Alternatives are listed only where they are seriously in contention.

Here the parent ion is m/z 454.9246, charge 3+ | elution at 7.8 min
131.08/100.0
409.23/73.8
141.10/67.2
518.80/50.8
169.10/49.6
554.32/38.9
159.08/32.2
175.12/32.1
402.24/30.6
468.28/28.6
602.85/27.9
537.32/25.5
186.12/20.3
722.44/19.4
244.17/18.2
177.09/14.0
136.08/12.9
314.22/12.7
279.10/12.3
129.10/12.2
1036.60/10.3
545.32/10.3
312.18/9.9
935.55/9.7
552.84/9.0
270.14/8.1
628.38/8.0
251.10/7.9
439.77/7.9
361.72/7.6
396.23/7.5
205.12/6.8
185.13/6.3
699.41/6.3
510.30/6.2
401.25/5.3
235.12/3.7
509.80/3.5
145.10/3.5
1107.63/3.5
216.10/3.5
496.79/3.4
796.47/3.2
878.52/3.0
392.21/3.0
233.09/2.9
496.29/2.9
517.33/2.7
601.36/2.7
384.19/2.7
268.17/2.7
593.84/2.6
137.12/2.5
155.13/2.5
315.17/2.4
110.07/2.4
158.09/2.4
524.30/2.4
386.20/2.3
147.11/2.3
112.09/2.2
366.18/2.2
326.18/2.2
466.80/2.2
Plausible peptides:
1) SAPATGGVK(+57.02)KPHR [0.90]
Modified residues: carbamidomethylation on K9
Calculated monoisotopic mass: 1361.7528 Da
Share of listed intensity explained: 78%
Cleavages seen: 10 of 12
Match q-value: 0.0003
Neutral mass: 1361.752 Da
Residues whose order the peaks leave open: S1-A2, G7-V8
Peak labels: 131.08: a2, 409.23: y3, 141.10: int(AP-CO), 518.80: y9^2+, 169.10: int(AP), 554.32: y10^2+, 159.08: b2, 175.12: y1, 402.24: y11^3+, 468.28: y8^2+, 602.85: y11^2+, 537.32: y4, 722.44: y5, 314.22: int(K(+57.02)K), 1036.60: y9, 545.32: y10-H2O^2+, 312.18: y2, 935.55: y8, 270.14: int(PAT), 439.77: y7^2+, 361.72: y5^2+, 205.12: y3^2+, 235.12: int(PH), 509.80: y9-H2O^2+, 216.10: int(TGG), 878.52: y7, 392.21: y3-NH3, 384.19: int(PATGG), 593.84: y11-H2O^2+, 315.17: int(TGGV), 110.07: imm H, 158.09: y1-NH3, 112.09: imm R-NH3

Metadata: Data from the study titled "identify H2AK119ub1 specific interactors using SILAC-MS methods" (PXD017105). Sample source (organism): Homo sapiens. The sample: strain: HEK293T; material: nuclear extract pull-down; extract: mononucleosome pull-down, in-gel digest; bait: H2AK119ub1 mononucleosome and unmodified H2A mononucleosome mixed. Proteolytic enzyme: trypsin. Note that the data were acquired on Q Exactive with HCD fragmentation.